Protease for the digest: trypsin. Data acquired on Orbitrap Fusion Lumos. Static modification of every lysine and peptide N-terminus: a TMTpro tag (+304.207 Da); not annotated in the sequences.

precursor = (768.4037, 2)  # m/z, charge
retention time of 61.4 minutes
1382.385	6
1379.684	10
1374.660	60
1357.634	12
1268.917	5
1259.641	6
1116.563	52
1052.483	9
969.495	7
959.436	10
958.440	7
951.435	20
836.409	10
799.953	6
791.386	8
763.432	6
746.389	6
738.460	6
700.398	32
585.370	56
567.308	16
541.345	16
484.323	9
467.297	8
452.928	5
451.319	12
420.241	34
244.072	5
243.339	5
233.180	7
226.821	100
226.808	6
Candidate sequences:
  DFPGDDTPIVR: 0.99
Modifications: only the fixed ones | Theoretical neutral mass: 1534.7952 Da | Backbone bonds with an ion: 5 of 10 | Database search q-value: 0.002
Matched peaks:
585.370: y5
1116.563: y10
420.241: b1
700.398: y6
951.435: b6
567.308: b2
836.409: b5
484.323: y4
1052.483: b7
467.297: y4-NH3
969.495: y9